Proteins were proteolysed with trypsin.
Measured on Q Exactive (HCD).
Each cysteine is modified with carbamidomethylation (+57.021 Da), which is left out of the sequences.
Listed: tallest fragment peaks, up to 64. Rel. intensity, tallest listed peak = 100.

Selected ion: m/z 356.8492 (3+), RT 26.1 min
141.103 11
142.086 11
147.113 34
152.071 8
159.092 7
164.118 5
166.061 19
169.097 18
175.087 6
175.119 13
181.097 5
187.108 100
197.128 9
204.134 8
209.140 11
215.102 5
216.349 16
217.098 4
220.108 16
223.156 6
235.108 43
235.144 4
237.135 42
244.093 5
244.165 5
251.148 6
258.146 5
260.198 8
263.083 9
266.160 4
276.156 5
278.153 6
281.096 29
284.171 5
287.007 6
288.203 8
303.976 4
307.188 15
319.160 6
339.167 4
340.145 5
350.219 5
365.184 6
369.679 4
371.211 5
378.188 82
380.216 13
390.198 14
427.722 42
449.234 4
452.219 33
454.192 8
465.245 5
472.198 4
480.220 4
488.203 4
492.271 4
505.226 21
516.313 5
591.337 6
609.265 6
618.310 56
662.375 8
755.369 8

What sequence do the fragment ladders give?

Precursor m/z = 356.8492, charge = 3+, neutral mass = 1067.526 Da.

With water plus a proton (19.018) as the starting point, the y ladder from the C-terminus reads:
y1 147.113: +128.095 = K
y2 276.156: +129.043 = E
y3 390.198: +114.042 = N
y4 505.226: +115.028 = D
y5 618.310: +113.084 = L/I
y6 755.369: +137.059 = H
What remains between the final y ion and the whole peptide (MH+)? 313.16 = an unread stretch

The steps fix [313.16]HLDNEK, where a mass stands for residues that they leave open. L stands for leucine or isoleucine, which have the same mass.

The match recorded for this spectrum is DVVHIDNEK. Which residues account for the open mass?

The gap of 313.16 is DVV, calculated 313.164.
Whole peptide: calculated 1067.525 Da, measured 1067.526.

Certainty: near certain
Peak annotations: 147.113 is y1; 187.108 is a2; 209.140 is VH-28 internal; 215.102 is b2; 223.156 is HI-28 internal; 237.135 is VH internal; 244.093 is NE internal; 251.148 is HI internal; 258.146 is y2-18; 276.156 is y2; 350.219 is VHI internal; 369.679 is y6-17^2; 378.188 is y6^2; 390.198 is y3; 427.722 is y7^2; 465.245 is VHID internal; 480.220 is HIDN internal; 488.203 is y4-17; 505.226 is y4; 618.310 is y5; 755.369 is y6